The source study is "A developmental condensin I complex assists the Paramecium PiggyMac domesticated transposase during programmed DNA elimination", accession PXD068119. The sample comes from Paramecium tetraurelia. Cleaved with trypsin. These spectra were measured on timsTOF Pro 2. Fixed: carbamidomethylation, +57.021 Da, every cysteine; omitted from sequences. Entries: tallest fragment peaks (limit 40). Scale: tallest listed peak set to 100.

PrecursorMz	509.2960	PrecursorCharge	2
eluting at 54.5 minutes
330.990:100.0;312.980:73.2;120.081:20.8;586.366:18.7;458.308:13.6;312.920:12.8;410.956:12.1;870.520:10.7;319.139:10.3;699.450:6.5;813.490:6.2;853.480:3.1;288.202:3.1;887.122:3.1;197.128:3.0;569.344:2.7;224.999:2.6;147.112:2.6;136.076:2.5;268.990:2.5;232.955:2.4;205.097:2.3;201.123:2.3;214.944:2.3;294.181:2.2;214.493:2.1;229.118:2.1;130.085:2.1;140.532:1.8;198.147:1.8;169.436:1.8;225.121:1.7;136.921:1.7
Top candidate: FGNLQGILR (prob. 99%)
Modified residues: none
Elemental formula: C46H76N14O12
Precursor mass error: +0.7 ppm
Cleavages seen: 6 of 8
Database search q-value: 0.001
Taxon: Paramecium tetraurelia
Residues whose order the peaks leave open: G6-I7, L8-R9
Annotation:
120.081  immonium F
205.097  b2
288.202  y2
319.139  b3
458.308  y4
569.344  y5-NH3
586.366  y5
699.450  y6
813.490  y7
853.480  y8-NH3
870.520  y8